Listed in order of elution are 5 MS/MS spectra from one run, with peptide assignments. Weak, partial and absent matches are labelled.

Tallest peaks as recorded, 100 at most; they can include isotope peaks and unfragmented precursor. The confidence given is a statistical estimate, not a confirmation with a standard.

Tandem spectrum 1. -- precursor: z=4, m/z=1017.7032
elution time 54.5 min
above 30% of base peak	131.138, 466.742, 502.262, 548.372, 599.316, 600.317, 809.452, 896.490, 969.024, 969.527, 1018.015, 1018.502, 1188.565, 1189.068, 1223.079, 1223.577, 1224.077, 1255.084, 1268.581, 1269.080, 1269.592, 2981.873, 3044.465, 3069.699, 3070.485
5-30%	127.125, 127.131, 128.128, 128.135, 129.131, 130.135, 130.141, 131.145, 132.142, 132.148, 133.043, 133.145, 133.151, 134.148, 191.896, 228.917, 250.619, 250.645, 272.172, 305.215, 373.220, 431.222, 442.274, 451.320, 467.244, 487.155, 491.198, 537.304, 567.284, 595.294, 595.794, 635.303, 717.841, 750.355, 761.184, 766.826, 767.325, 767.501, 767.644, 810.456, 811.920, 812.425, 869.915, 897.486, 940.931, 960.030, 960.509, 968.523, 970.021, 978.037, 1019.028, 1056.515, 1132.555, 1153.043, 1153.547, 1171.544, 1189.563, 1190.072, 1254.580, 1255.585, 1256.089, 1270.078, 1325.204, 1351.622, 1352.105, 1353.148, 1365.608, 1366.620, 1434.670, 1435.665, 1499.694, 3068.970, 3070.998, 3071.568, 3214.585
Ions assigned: 272.172 = y2; 373.220 = y3; 502.262 = y4; 599.316 = y5; 809.452 = y7; 896.490 = y8; 1056.515 = y9; 1171.544 = y10; 1268.581 = y11; 766.826 = y13++; 442.274 = b1; 431.222 = b6++; 466.742 = b7++; 1132.555 = b9; 595.294 = b10++; 1153.043 = b21++; 1188.565 = b22++; 1434.670 = y13-H3PO4; 717.841 = y13-H3PO4++; 1351.622 = b25-H3PO4++; 133.043 = Imm-C(cam); 305.215 = whole tag; 127.125 = reporter; 127.131 = reporter; 128.128 = reporter; 128.135 = reporter; 129.131 = reporter; 130.135 = reporter; 130.141 = reporter; 131.138 = reporter; 131.145 = reporter; 132.142 = reporter; 132.148 = reporter; 133.145 = reporter; 133.151 = reporter; 134.148 = reporter; 467.244 = b7++ M+1; 595.794 = b10++ M+1; 600.317 = y5 M+1; 767.325 = y13++ M+1; 810.456 = y7 M+1; 897.486 = y8 M+1; 1153.547 = b21++ M+1; 1189.068 = b22++ M+1; 1189.563 = b22++ M+2; 1190.072 = b22++ M+3; 1269.592 = y11 M+1; 1435.665 = y13-H3PO4 M+1
Best match: [+304.2071]-HTSSSGAAEGASC[+57.0215]SERPAGSLAC[+57.0215]PS[+79.9663]PN[+0.9840]C[+57.0215]SPLPETPR (good)
Precursor error: +1.4 ppm
Cleavages seen: 17 of 35
Protein match: G protein-regulated inducer of neurite outgrowth 1 (Gprin1, Q3UNH4)
Residues: 29-64

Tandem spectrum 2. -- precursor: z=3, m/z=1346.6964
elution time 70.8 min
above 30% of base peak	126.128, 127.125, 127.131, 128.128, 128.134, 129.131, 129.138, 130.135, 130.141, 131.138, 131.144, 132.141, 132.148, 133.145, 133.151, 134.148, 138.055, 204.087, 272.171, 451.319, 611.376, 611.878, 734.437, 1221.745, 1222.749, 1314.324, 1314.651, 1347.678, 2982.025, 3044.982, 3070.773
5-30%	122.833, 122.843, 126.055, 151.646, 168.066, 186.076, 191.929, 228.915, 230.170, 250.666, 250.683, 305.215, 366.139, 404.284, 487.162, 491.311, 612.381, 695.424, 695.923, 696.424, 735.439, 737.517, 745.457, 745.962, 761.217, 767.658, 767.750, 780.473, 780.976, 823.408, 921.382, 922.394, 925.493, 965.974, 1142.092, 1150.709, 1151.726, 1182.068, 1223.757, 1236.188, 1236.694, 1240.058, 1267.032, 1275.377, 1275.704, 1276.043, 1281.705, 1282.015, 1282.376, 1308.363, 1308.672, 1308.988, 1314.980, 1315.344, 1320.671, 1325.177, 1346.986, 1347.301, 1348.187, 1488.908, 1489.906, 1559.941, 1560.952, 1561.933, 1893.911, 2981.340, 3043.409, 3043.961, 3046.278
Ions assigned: 451.319 = y1; 734.437 = y4; 737.517 = b1; 1150.709 = b6; 1221.745 = b7; 611.376 = b7++; 695.424 = b9++; 1488.908 = b10; 1559.941 = b11; 780.473 = b11++; 305.215 = whole tag; 126.128 = reporter; 127.125 = reporter; 127.131 = reporter; 128.128 = reporter; 128.134 = reporter; 129.131 = reporter; 129.138 = reporter; 130.135 = reporter; 130.141 = reporter; 131.138 = reporter; 131.144 = reporter; 132.141 = reporter; 132.148 = reporter; 133.145 = reporter; 133.151 = reporter; 134.148 = reporter; 611.878 = b7++ M+1; 612.381 = b7++ M+2; 695.923 = b9++ M+1; 696.424 = b9++ M+2; 735.439 = y4 M+1; 780.976 = b11++ M+1; 1222.749 = b7 M+1; 1223.757 = b7 M+2; 1489.906 = b10 M+1; 1560.952 = b11 M+1
Best match: [+304.2071]-K[+304.2071]AEAAAAPAVAPGPAQPGHVS[+79.9663]PTPATTS[+79.9663]PGEK[+304.2071] as its M+2 isotope (tentative); or [+304.2071]-K[+304.2071]AEAAAAPAVAPGPAQPGHVSPT[+79.9663]PATTS[+79.9663]PGEK[+304.2071] as its M+2 isotope (speculative); or [+304.2071]-K[+304.2071]AEAAAAPAVAPGPAQPGHVS[+79.9663]PTPAT[+79.9663]TSPGEK[+304.2071] as its M+2 isotope (speculative); or [+304.2071]-K[+304.2071]AEAAAAPAVAPGPAQPGHVS[+79.9663]PTPATT[+79.9663]SPGEK[+304.2071] as its M+2 isotope (speculative)

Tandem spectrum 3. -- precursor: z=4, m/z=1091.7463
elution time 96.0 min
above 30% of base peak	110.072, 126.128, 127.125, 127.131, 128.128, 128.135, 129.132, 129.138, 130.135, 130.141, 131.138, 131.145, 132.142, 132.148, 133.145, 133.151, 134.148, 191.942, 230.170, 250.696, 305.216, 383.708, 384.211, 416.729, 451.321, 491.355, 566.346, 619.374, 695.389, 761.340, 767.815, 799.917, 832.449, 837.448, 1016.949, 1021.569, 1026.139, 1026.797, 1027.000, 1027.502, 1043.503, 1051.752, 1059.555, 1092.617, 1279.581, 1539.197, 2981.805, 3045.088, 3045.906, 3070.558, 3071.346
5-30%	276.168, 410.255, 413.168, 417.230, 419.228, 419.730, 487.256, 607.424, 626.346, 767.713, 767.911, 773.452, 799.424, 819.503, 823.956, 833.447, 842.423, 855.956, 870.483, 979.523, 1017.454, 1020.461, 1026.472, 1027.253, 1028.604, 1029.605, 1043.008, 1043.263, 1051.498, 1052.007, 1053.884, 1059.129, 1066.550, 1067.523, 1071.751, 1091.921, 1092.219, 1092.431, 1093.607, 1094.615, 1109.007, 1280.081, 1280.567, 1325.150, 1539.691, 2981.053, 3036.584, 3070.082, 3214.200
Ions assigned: 451.321 = y1; 566.346 = y2; 695.389 = y3; 832.449 = y4; 416.729 = y4++; 979.523 = y5; 1066.550 = y6; 619.374 = b3; 837.448 = b5; 1021.569 = b7; 773.452 = b5-CH4SO; 1028.604 = b8-CH4SO; 110.072 = Imm-H; 305.216 = whole tag; 126.128 = reporter; 127.125 = reporter; 127.131 = reporter; 128.128 = reporter; 128.135 = reporter; 129.132 = reporter; 129.138 = reporter; 130.135 = reporter; 130.141 = reporter; 131.138 = reporter; 131.145 = reporter; 132.142 = reporter; 132.148 = reporter; 133.145 = reporter; 133.151 = reporter; 134.148 = reporter; 417.230 = y4++ M+1; 833.447 = y4 M+1; 1029.605 = b8-CH4SO M+1
Best match: [+304.2071]-SLNM[+15.9949]AIAAPPPGFRDS[+79.9663]S[+79.9663]DEEDTQSQATSFHEDK[+304.2071] as its M+1 isotope (speculative); or [+304.2071]-SLNM[+15.9949]AIAAPPPGFRDSS[+79.9663]DEEDTQS[+79.9663]QATSFHEDK[+304.2071] as its M+1 isotope (speculative); or [+304.2071]-SLNM[+15.9949]AIAAPPPGFRDS[+79.9663]SDEEDTQS[+79.9663]QATSFHEDK[+304.2071] as its M+1 isotope (speculative); or [+304.2071]-SLNM[+15.9949]AIAAPPPGFRDSS[+79.9663]DEEDT[+79.9663]QSQATSFHEDK[+304.2071] as its M+1 isotope (speculative)

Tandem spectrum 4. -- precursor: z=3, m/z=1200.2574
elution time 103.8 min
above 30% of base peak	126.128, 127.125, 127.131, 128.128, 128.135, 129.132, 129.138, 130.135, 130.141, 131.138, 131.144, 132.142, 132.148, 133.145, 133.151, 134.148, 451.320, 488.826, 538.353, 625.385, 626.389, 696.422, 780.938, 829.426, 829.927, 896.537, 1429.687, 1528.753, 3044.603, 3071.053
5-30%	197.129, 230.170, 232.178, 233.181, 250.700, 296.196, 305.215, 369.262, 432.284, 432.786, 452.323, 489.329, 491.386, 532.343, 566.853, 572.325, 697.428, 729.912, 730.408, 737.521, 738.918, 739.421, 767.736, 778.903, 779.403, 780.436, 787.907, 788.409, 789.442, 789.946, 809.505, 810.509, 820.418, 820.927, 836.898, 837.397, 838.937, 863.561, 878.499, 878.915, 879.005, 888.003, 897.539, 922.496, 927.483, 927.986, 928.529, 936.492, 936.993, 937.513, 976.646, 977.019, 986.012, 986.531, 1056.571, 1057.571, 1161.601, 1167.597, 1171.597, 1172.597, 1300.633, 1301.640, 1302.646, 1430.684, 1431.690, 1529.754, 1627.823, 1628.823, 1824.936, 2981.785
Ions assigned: 451.320 = y1; 538.353 = y2; 625.385 = y3; 696.422 = y4; 809.505 = y5; 896.537 = y6; 1056.571 = y7; 1171.597 = y8; 1300.633 = y9; 1528.753 = y11; 1627.823 = y12; 737.521 = b1; 369.262 = b1++; 1429.687 = b7; 836.898 = b9++; 863.561 = b3-H3PO4; 432.284 = b3-H3PO4++; 976.646 = b4-H3PO4; 488.826 = b4-H3PO4++; 532.343 = b5-H3PO4++; 572.325 = b5-H2O++; 787.907 = b9-H3PO4++; 878.915 = b10-NH3++; 936.492 = b12-H3PO4++; 197.129 = int(PV); 296.196 = int(PVV); 305.215 = whole tag; 126.128 = reporter; 127.125 = reporter; 127.131 = reporter; 128.128 = reporter; 128.135 = reporter; 129.132 = reporter; 129.138 = reporter; 130.135 = reporter; 130.141 = reporter; 131.138 = reporter; 131.144 = reporter; 132.142 = reporter; 132.148 = reporter; 133.145 = reporter; 133.151 = reporter; 134.148 = reporter; 432.786 = b3-H3PO4++ M+1; 452.323 = y1 M+1; 489.329 = b4-H3PO4++ M+1; 626.389 = y3 M+1; 697.428 = y4 M+1; 788.409 = b9-H3PO4++ M+1; 810.509 = y5 M+1; 837.397 = b9++ M+1; 897.539 = y6 M+1; 936.993 = b12-H3PO4++ M+1; 1057.571 = y7 M+1; 1172.597 = y8 M+1; 1301.640 = y9 M+1; 1302.646 = y9 M+2; 1430.684 = b7 M+1; 1431.690 = b7 M+2; 1529.754 = y11 M+1; 1628.823 = y12 M+1
Best match: [+304.2071]-K[+304.2071]GS[+79.9663]ISS[+79.9663]TQDTPVVVEEDC[+57.0215]SLASSK[+304.2071] as its M+2 isotope (tentative); or [+304.2071]-K[+304.2071]GS[+79.9663]IS[+79.9663]STQDTPVVVEEDC[+57.0215]SLASSK[+304.2071] as its M+2 isotope (tentative)
Protein match: Membrane-associated phosphatidylinositol transfer protein 3 (Pitpnm3, Q3UHE1)
Residues: 293-316

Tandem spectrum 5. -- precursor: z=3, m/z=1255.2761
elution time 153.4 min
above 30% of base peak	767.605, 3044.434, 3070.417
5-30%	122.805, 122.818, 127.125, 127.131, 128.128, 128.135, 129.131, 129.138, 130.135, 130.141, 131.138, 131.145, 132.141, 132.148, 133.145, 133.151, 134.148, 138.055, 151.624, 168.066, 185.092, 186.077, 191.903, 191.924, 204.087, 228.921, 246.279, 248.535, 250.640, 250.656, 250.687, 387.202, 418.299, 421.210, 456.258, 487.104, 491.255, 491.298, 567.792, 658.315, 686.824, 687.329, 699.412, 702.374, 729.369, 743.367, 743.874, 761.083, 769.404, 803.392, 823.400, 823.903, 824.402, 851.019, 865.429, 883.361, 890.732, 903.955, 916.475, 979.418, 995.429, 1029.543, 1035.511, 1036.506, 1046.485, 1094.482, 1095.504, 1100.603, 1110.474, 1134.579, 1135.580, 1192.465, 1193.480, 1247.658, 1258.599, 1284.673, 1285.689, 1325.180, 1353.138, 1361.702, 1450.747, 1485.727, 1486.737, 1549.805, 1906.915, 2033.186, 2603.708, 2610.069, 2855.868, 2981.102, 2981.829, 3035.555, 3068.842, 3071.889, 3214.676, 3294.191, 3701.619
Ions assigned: 803.392 = y6; 916.475 = y7; 1100.603 = y9; 1284.673 = y11; 823.400 = y14++; 699.412 = b4; 1258.599 = b11; 658.315 = b12++; 686.824 = b13++; 1485.727 = b14; 743.367 = b14++; 865.429 = b16++; 1450.747 = y13-H3PO4; 127.125 = reporter; 127.131 = reporter; 128.128 = reporter; 128.135 = reporter; 129.131 = reporter; 129.138 = reporter; 130.135 = reporter; 130.141 = reporter; 131.138 = reporter; 131.145 = reporter; 132.141 = reporter; 132.148 = reporter; 133.145 = reporter; 133.151 = reporter; 134.148 = reporter; 687.329 = b13++ M+1; 743.874 = b14++ M+1; 823.903 = y14++ M+1; 824.402 = y14++ M+2; 1486.737 = b14 M+1
Best match: [+304.2071]-SGHLGSGEGGN[+0.9840]GGLPFAAC[+57.0215]SPPS[+79.9663]PSALIQELEER (good)
Precursor error: +14.4 ppm
Cleavages seen: 11 of 33
Protein match: Leucine zipper putative tumor suppressor 3 (Lzts3, A2AHG0)
Residues: 321-354

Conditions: Derived from Mus musculus. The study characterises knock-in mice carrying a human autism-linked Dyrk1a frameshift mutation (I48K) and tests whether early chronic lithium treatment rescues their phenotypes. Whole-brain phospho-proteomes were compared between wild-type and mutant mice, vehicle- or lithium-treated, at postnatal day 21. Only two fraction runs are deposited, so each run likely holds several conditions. Proteins were digested with trypsin. Spectra were recorded on Orbitrap Fusion using HCD fragmentation.